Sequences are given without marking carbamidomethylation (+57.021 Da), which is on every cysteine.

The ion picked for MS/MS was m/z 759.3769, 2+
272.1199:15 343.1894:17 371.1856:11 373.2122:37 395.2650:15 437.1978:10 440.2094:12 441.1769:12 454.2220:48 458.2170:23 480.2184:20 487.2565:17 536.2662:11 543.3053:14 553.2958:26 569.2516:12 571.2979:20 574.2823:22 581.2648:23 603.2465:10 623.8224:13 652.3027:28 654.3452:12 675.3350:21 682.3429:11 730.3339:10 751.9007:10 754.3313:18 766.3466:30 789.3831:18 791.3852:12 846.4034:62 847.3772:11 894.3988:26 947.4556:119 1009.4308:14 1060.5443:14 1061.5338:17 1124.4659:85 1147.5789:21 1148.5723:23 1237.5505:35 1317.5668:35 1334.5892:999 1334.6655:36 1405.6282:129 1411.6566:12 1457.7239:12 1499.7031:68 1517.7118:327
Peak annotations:
* 373.2122 = y3 +PTR
* 487.2565 = y4 +N
* 675.3350 = y6 +ST
* 789.3831 = y7 +N
* 846.4034 = y8 +G
* 947.4556 = y9 +T
* 1060.5443 = y10 +I
* 1147.5789 = y11 +S
* 574.2823 = y11^2
* 623.8224 = y12^2 +V
* 272.1199 = b3 +GVD
* 371.1856 = b4 +V
* 458.2170 = b5 +S
* 571.2979 = b6 +I
* 440.2094 = b5-H2O
* 553.2958 = b6-H2O
* 654.3452 = b7-H2O
* 543.3053 = a6
* 1148.5723 = y11 13C
Suggested sequence: GVDVSITGNSTNPTR (high)
PTMs: none
Formula: C61H104N20O25
Cleavages seen: 9 of 14
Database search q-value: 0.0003
Order not shown by the fragments: G1-D3, S10-T11, P13-R15

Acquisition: Proteins were proteolysed with trypsin.